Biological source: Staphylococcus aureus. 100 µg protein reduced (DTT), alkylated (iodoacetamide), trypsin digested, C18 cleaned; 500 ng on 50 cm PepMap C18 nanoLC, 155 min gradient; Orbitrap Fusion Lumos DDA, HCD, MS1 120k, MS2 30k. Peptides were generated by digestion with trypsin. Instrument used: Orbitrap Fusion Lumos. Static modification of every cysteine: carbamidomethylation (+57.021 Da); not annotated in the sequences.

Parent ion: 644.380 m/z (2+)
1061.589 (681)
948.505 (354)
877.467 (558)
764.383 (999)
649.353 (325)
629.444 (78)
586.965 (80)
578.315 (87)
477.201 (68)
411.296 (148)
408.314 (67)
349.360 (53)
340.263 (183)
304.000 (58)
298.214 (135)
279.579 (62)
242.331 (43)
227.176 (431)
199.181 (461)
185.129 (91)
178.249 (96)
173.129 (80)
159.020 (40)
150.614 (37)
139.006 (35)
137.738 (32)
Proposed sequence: LILAIN(deam)AGSSSLK
Confidence: 99%
Close rivals: none found
Modifications: deamidation on N6; Molecular formula: C57H102N14O19; Theoretical neutral mass: 1286.7446 Da; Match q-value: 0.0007; Organism: Staphylococcus aureus
Labelled peaks: 764.383 = y8, 1061.589 = y11, 877.467 = y9, 199.181 = a2, 227.176 = b2, 948.505 = y10, 649.353 = y7, 340.263 = b3, 411.296 = b4, 298.214 = internal ILA, 185.129 = internal LA, 578.315 = y6